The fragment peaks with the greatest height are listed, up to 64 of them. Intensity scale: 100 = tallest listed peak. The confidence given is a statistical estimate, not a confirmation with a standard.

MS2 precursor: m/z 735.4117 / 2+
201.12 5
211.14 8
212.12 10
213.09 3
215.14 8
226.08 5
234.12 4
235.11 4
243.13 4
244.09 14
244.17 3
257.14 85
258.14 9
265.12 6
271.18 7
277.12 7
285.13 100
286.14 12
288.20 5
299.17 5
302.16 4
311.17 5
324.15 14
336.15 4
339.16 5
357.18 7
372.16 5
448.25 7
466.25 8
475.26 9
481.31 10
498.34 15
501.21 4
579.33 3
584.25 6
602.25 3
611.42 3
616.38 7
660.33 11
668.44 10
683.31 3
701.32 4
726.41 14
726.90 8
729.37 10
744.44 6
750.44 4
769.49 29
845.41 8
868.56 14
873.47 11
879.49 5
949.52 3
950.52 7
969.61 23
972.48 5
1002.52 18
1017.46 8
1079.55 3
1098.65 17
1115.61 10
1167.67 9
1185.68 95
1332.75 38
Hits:
  HFSETVTGLPIIR: 99%
Modifications: none
Monoisotopic mass: 1468.8038 Da
Mass error: +3.4 ppm
Cleavages seen: 10 of 12
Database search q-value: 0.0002
Fragment matches: 257.14 a(2), 271.18 y(2)-NH3, 285.13 b(2), 288.20 y(2), 372.16 b(3), 481.31 y(4)-NH3, 498.34 y(4), 501.21 b(4), 584.25 b(5)-H2O, 602.25 b(5), 611.42 y(5), 668.44 y(6), 683.31 b(6)-H2O, 701.32 b(6), 726.41 parent-H2O++, 726.90 parent-NH3++, 769.49 y(7), 868.56 y(8), 969.61 y(9), 972.48 b(9), 1098.65 y(10), 1167.67 y(11)-H2O, 1185.68 y(11), 1332.75 y(12)

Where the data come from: Species of origin: Rattus norvegicus. enzyme=trypsin. Analysis was carried out on Q Exactive HF-X.